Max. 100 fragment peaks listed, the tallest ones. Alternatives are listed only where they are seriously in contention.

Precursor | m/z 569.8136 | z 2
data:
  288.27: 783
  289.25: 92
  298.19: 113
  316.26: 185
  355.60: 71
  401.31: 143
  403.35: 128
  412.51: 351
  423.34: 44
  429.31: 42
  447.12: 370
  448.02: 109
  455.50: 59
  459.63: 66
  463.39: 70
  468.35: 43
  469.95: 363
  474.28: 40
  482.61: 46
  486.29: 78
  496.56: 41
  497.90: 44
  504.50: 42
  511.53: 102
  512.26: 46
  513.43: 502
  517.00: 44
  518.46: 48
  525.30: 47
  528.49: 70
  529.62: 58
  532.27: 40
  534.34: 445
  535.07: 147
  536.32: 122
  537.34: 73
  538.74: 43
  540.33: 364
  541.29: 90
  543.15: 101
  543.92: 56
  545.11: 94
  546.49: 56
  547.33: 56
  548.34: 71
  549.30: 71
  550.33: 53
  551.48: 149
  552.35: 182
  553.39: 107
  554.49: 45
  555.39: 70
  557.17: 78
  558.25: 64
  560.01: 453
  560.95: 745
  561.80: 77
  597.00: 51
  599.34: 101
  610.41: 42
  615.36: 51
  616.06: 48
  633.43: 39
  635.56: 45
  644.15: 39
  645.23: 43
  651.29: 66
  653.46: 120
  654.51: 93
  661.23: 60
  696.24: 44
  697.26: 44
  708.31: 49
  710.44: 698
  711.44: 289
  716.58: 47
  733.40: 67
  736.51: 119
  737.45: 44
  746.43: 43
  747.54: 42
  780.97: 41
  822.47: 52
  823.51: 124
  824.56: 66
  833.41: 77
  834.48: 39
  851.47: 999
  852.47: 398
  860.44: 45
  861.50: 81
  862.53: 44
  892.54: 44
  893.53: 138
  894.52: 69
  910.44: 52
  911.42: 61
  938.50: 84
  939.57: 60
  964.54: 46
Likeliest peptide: ISDIGLHDLR, near certain
Modifications: none
Molecular formula: C49H83N15O16
Matched intensity: 55%
Backbone bonds with an ion: 9 of 9
Neutral mass: 1137.613 Da
Fragment annotation: 288.27 [y2], 298.19 [b3-H2O], 316.26 [b3], 401.31 [a4], 403.35 [y3], 412.51 [y7++], 429.31 [b4], 468.35 [b5-H2O], 469.95 [y8++], 486.29 [b5], 513.43 [y9++], 540.33 [y4], 541.29 [y4 isotope], 560.95 [parent-H2O++], 599.34 [b6], 653.46 [y5], 710.44 [y6], 711.44 [y6 isotope], 736.51 [b7], 737.45 [b7 isotope], 823.51 [y7], 824.56 [y7 isotope], 851.47 [b8], 852.47 [b8 isotope], 938.50 [y8], 939.57 [y8 isotope], 964.54 [b9]

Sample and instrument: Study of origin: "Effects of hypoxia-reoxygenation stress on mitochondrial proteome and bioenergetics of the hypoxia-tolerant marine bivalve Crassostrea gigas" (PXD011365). Organism: Magallana gigas. The enzyme used for digestion was trypsin. Fragments were measured at unit resolution, so match them within 0.5 m/z.